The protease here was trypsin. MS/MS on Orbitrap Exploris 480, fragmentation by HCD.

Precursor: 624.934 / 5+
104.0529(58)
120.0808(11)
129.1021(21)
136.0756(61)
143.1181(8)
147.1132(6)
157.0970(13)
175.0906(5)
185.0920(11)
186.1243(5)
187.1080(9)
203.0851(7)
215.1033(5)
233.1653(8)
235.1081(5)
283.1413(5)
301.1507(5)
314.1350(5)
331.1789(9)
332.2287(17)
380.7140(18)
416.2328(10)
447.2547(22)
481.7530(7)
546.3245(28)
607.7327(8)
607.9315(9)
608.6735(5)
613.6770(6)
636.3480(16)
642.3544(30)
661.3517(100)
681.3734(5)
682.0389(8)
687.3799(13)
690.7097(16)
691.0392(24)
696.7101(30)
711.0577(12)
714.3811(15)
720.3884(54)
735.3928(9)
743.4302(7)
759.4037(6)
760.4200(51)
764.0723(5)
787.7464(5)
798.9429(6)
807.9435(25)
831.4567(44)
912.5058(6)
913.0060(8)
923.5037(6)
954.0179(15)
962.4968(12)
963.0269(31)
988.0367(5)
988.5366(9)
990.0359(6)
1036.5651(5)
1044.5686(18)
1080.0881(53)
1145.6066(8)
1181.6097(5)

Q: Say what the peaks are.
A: {"y(1) +K": 147.1132, "y(3) +GK": 332.2287, "y(4) +D": 447.2547, "y(5) +V": 546.3245, "y(6) +D": 661.3517, "y(6)++": 331.1789, "y(7) +V": 760.4200, "y(7)++": 380.7140, "y(8) +A": 831.4567, "y(8)++": 416.2328, "y(9) +M": 962.4968, "y(9)++": 481.7530, "b(2) +SP": 185.0920, "b(3) +E": 314.1350, "b(16)++": 912.5058, "b(16)+++": 608.6735, "b(17)++ +T": 963.0269, "b(18)++ +Y": 1044.5686, "b(18)+++": 696.7101, "b(19)++ +A": 1080.0881, "b(19)+++": 720.3884, "b(20)++ +M": 1145.6066, "b(20)+++": 764.0723, "b(21)+++ +A": 787.7464, "y(1)-H2O": 129.1021, "b(17)-H2O++": 954.0179, "a(2)": 157.0970, "int AM-CO": 175.0906, "int GK": 186.1243, "int VD-CO": 187.1080, "int AM": 203.0851, "int VD": 215.1033, "int YA": 235.1081, "int DGK": 301.1507, "M immonium": 104.0529, "F immonium": 120.0808, "Y immonium": 136.0756, "b(16)++ isotope": 913.0060}

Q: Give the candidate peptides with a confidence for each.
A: SPESLKEFLKNRPSPLTYAMAVDVDGKK (99%)

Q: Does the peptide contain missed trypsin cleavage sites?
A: n = 3; after K6, K10 and K27.

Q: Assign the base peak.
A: The peak at m/z 661.3517 comes from y(6), that is, the last 6 residues (DVDGKK), charge 1+.

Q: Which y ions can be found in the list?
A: y1, y3, y4, y5, y6, y7, y8 and y9.

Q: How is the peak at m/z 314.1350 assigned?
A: The m/z 314.1350 peak is b(3), meaning the first 3 residues (SPE), charge 1+.